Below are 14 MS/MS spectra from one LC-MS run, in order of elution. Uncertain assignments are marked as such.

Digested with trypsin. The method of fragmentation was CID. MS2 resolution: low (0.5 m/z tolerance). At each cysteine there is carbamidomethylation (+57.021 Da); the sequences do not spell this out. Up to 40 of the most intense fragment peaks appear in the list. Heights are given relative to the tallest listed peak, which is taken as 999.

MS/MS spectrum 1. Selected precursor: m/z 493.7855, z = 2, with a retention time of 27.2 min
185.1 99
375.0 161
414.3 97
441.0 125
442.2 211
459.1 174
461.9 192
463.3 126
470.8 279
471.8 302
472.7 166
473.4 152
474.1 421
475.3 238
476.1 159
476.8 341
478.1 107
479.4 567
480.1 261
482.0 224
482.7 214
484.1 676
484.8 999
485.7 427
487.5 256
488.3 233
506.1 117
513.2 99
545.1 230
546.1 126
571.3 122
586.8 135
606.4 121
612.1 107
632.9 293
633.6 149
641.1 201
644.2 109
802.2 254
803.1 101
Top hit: IASAVAVEAR [very strong, 98%]
Elemental formula: C42H75N13O14
Backbone bonds with an ion: 5 of 9
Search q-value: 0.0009
Annotation: 185.1 is b2, 375.0 is y3, 442.2 is b5, 474.1 is y4, 484.8 is p-H2O++, 513.2 is b6, 545.1 is y5, 612.1 is b7, 644.2 is y6, 802.2 is y8, 803.1 is y8 13C

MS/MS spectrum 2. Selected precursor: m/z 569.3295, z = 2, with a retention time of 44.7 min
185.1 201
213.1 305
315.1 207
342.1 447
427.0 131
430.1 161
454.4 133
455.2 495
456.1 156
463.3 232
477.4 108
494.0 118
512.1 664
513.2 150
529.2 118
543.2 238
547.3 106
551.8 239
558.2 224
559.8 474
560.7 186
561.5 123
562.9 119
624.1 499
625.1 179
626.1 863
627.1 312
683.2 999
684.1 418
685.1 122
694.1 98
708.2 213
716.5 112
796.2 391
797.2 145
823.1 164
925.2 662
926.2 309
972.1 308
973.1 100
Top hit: VIELGPVDPAK [very strong, 99%]
Elemental formula: C52H88N12O16
Backbone bonds with an ion: 7 of 10
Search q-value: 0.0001
Annotation: 185.1 is a2, 213.1 is b2, 315.1 is y3, 342.1 is b3, 427.0 is a4, 430.1 is y4, 455.2 is b4, 456.1 is b4 13C, 463.3 is y9++, 512.1 is b5, 513.2 is b5 13C, 529.2 is y5, 626.1 is y6, 627.1 is y6 13C, 683.2 is y7, 684.1 is y7 13C, 708.2 is b7, 796.2 is y8, 797.2 is y8 13C, 823.1 is b8, 925.2 is y9, 926.2 is y9 13C

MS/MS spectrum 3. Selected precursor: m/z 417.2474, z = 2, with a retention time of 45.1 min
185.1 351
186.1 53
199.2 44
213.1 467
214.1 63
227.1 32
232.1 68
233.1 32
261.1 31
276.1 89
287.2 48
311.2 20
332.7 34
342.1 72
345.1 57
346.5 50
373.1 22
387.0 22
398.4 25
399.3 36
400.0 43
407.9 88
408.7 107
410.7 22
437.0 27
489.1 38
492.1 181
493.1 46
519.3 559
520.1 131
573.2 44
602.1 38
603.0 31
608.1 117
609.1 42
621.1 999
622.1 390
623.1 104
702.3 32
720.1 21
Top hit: LVEFLGR [moderate, 80%]; or something unlisted [very weak, 20%]
Annotation: 185.1 is a2, 213.1 is b2, 232.1 is y2, 342.1 is b3, 345.1 is y3, 407.9 is p-H2O++, 489.1 is b4, 492.1 is y4, 493.1 is y4 13C, 621.1 is y5, 622.1 is y5 13C, 702.3 is y6-H2O

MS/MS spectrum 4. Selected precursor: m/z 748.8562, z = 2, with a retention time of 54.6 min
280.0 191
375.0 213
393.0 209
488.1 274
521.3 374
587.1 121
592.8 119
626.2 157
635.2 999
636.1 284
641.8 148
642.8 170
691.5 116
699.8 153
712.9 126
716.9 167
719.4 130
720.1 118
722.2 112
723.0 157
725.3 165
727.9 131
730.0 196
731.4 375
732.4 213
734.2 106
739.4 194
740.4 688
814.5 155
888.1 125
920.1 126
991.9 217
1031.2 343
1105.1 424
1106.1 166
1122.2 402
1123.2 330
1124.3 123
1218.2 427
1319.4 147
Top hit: NLFSDM[Oxidation]GEVLEAR [very strong, 99%]
Elemental formula: C63H101N17O23S
Backbone bonds with an ion: 5 of 12
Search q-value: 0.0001
Annotation: 375.0 is y3 or b3, 488.1 is y4, 587.1 is y5, 635.2 is y11++, 920.1 is y8, 1122.2 is y10, 1123.2 is y10 13C

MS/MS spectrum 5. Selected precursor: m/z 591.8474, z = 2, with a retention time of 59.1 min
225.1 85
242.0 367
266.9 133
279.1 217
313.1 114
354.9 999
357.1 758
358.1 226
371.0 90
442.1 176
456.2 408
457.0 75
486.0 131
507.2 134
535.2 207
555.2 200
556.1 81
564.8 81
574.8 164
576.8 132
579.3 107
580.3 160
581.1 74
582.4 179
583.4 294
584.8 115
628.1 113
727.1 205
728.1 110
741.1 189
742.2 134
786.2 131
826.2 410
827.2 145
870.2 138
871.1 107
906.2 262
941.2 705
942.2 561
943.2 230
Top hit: LQAEWVVPLK [very strong, 99%]
Elemental formula: C57H91N13O14
Backbone bonds with an ion: 7 of 9
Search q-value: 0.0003
Annotation: 225.1 is b2-NH3, 242.0 is b2 or y2-H2O, 313.1 is b3, 357.1 is y3, 358.1 is y3 13C, 371.0 is y6++, 442.1 is b4, 456.2 is y4, 457.0 is y4 13C, 535.2 is y9++, 555.2 is y5, 556.1 is y5 13C, 628.1 is b5, 727.1 is b6, 728.1 is b6 13C, 741.1 is y6, 826.2 is b7, 827.2 is b7 13C, 870.2 is y7, 906.2 is b8-NH3, 941.2 is y8

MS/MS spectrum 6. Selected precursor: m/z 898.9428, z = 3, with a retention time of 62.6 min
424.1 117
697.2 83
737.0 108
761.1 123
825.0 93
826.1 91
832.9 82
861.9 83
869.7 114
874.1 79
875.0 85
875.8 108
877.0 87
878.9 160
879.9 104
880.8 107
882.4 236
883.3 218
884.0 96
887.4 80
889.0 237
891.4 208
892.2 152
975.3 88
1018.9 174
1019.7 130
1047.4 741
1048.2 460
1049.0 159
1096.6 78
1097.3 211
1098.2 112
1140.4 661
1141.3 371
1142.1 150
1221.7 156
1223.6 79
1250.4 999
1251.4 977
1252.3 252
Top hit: unidentified

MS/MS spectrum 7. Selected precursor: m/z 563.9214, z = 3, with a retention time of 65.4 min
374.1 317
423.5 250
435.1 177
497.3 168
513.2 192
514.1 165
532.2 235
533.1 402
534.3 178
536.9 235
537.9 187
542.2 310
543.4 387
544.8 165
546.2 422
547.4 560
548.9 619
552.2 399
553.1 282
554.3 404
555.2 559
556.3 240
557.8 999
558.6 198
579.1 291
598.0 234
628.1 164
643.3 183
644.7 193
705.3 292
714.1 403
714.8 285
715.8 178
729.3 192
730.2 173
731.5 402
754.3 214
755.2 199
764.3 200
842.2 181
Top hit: no confident match

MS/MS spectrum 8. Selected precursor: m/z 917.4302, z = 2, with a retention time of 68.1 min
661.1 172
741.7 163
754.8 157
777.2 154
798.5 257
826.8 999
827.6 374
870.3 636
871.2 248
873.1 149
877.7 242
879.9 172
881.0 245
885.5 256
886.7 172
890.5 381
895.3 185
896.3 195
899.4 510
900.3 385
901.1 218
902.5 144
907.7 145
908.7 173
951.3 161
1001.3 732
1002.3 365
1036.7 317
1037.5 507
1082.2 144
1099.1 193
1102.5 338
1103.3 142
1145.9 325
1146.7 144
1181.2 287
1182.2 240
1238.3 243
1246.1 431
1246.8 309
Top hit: AM[Oxidation]DYVGGYALALDMTAR [very weak, 30%]; or something unlisted [moderate, 70%]
Annotation: 777.2 is y7, 873.1 is b8, 890.5 is y8, 1181.2 is y11, 1182.2 is y11 13C, 1238.3 is y12

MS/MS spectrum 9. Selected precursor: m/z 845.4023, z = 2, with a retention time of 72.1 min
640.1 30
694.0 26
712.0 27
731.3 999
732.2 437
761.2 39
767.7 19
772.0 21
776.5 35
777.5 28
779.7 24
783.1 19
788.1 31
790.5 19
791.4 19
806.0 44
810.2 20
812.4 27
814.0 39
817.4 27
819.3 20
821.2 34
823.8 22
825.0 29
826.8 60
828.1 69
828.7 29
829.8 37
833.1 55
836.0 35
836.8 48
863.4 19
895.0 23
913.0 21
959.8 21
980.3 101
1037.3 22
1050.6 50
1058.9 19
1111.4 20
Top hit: no reliable match

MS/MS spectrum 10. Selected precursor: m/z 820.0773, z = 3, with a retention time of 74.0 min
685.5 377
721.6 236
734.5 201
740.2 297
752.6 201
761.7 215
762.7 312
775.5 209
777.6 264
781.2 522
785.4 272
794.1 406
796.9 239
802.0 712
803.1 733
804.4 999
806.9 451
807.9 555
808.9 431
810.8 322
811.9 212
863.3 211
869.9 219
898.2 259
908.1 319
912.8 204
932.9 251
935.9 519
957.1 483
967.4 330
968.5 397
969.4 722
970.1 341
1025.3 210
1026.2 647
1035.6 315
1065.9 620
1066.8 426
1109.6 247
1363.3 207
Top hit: unassigned

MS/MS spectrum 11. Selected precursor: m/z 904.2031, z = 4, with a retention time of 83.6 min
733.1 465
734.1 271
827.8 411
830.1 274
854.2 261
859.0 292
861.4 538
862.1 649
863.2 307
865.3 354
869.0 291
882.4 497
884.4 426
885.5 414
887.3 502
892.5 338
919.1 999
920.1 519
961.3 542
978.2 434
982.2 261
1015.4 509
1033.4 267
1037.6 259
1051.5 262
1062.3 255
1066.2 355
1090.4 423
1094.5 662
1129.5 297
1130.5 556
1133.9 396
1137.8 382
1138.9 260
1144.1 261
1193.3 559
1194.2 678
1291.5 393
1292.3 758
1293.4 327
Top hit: LITELYSGEAGSYQFWDPSKLPVLGECNIGAAK [strong, 90%]
Elemental formula: C164H249N39O51S
Backbone bonds with an ion: 5 of 32
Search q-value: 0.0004
Annotation: 733.1 is y7 or b6, 862.1 is y8, 863.2 is y8 13C, 919.1 is y9, 920.1 is y9 13C, 1051.5 is y19++, 1193.3 is b21++, 1291.5 is b23++

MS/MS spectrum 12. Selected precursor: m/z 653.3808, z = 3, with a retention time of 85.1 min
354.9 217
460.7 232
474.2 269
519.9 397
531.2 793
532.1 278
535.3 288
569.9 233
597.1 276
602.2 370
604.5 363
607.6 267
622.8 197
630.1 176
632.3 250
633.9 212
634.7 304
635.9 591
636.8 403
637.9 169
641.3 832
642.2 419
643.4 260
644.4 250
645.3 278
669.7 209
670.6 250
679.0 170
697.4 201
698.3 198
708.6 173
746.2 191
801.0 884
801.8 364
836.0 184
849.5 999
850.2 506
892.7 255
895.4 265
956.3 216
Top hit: unknown

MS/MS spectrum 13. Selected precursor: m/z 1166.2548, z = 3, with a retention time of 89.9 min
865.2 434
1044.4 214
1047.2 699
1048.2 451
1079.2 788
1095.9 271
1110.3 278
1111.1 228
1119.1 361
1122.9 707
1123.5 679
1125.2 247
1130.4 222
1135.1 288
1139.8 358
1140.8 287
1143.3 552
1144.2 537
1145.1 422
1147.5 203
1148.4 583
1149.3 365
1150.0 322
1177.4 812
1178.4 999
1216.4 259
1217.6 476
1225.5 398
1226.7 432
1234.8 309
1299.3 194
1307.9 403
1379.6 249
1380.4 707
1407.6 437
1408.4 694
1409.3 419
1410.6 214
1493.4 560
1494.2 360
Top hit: DVIAIGIGGSFLGPLFVHNALQTEPEAAECASGR [strong, 90%]
Elemental formula: C154H242N42O49S
Backbone bonds with an ion: 5 of 33
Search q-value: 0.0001
Annotation: 1044.4 is y19++, 1307.9 is y24++, 1379.6 is y26++, 1408.4 is y27++, 1410.6 is b15, 1493.4 is y29++

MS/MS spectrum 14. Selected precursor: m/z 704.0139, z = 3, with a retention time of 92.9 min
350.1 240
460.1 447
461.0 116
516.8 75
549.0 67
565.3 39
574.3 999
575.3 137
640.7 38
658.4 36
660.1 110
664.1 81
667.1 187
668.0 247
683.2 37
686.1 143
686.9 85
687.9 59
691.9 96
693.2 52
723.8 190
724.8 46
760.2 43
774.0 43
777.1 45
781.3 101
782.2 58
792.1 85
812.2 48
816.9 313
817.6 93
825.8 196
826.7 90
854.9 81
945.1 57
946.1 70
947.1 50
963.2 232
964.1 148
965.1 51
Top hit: SSNLFDLWDPFQSLPSTR [strong, 90%]
Elemental formula: C96H140N24O30
Backbone bonds with an ion: 8 of 17
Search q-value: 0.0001
Annotation: 460.1 is y4, 461.0 is y4 13C, 516.8 is y9++, 549.0 is b5, 574.3 is y10++, 660.1 is y6, 664.1 is b6, 667.1 is y11++, 723.8 is y12++, 777.1 is b7, 781.3 is y13++, 816.9 is b14-H2O++, 825.8 is b14++, 854.9 is y14++, 963.2 is b8, 964.1 is b8 13C